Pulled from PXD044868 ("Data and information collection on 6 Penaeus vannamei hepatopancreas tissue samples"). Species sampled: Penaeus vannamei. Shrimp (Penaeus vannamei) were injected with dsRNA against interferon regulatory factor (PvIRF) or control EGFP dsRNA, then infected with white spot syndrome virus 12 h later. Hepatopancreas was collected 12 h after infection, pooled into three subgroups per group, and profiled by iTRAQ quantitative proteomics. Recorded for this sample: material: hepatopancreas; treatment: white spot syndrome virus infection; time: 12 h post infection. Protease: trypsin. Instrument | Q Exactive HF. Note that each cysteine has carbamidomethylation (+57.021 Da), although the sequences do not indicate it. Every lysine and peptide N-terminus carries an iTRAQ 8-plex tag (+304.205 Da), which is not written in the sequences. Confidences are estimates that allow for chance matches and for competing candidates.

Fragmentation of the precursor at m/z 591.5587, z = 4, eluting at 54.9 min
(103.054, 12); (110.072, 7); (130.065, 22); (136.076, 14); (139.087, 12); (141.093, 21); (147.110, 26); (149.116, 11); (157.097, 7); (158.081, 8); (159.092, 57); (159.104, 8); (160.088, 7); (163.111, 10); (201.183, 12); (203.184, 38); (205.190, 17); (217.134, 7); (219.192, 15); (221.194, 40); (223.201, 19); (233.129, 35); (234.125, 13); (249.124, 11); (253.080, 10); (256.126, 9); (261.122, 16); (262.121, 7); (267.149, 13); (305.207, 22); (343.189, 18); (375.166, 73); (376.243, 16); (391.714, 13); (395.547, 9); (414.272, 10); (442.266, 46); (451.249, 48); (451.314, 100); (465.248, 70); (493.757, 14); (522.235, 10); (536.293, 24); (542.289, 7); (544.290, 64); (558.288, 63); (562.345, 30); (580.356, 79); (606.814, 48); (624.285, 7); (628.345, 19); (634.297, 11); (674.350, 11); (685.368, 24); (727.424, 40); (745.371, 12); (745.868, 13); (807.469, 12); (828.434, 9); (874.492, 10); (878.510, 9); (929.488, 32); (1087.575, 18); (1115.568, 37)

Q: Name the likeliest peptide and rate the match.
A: HWGPFWPYNFFEK
Match confidence: 99%

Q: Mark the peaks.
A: 451.31 is y1 | 580.36 is y2 | 375.17 is PYN internal | 465.25 is b5++ | 558.29 is b6++ | 159.09 is immonium W | 606.81 is b7++ | 442.27 is b1 | 727.42 is y3 | 1115.57 is b6 | 233.13 is PY-CO internal | 929.49 is b5 | 562.35 is y2-H2O | 685.37 is b3 | 628.35 is b2 | 343.19 is b3++ | 1087.58 is a6 | 261.12 is PY internal | 136.08 is immonium Y | 745.87 is b9++ isotope | 391.71 is b4++ | 745.37 is b9++ | 414.27 is a1 | 874.49 is y4 | 522.24 is PYNF internal | 110.07 is immonium H

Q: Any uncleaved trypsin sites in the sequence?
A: None present.

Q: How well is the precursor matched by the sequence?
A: The theoretical value, m/z 591.5610, yields a relative error of -3.9 ppm.

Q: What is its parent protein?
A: Beta-1,3-glucan binding protein (C7M84_006199, A0A423TFV7), residues 236 to 248; the same sequence is also encoded elsewhere (other genes: 2).